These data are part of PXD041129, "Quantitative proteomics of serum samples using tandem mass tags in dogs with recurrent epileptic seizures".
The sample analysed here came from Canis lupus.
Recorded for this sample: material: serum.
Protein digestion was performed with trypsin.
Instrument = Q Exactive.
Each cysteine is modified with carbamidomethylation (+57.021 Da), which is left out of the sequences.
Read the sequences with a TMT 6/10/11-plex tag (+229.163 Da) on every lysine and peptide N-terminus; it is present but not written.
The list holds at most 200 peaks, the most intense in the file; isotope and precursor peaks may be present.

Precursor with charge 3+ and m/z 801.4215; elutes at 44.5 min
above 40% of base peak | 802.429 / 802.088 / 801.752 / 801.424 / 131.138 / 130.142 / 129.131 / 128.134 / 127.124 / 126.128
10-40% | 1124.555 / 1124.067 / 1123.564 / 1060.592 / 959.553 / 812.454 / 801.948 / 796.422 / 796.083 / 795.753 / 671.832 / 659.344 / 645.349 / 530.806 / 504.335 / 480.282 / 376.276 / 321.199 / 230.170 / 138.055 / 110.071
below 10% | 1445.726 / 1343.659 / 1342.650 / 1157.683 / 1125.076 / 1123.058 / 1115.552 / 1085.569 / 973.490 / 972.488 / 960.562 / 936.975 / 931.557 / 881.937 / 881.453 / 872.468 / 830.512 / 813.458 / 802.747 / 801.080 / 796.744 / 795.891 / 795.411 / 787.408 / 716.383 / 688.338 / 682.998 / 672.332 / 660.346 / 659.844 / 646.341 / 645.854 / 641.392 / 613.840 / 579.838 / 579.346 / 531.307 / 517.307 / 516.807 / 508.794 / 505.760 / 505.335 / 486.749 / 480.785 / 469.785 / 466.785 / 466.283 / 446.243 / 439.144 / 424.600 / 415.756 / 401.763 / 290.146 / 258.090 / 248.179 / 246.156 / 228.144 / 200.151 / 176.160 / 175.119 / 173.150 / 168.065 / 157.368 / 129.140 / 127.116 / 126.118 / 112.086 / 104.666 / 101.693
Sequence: KNEETPCICGNHQK
Probability correct: 99%
PTMs: only the fixed ones
Monoisotopic mass: 2401.2451 Da
Species: Canis lupus
Neutral mass: 2401.243 Da
Explained peaks: 376.276: y1, 504.335: y2, 641.392: y3, 321.199: y3^2, 812.454: y5, 972.488: y6, 486.749: y6^2, 1085.569: y7, 1342.650: y9, 671.832: y9^2, 830.512: b3, 415.756: b3^2, 959.553: b4, 480.282: b4^2, 1060.592: b5, 530.806: b5^2, 659.344: b7^2, 795.891: b9^2, 931.557: a4, 795.411: p-18^3, 795.753: p-17^3, 801.424: p^3, 258.090: int. PC, 110.071: immonium H, 230.170: tag ion, 126.118: reporter, 126.128: reporter, 127.124: reporter, 128.134: reporter, 129.131: reporter, 129.140: reporter, 130.142: reporter, 131.138: reporter, 480.785: b4^2+i, 505.335: y2+i, 531.307: b5^2+i, 659.844: b7^2+i, 660.346: b7^2+2i, 672.332: y9^2+i, 796.083: p-17^3+i, 796.422: p-17^3+2i, 801.752: p^3+i, 802.088: p^3+2i, 802.429: p^3+3i, 813.458: y5+i, 960.562: b4+i, 973.490: y6+i, 1343.659: y9+i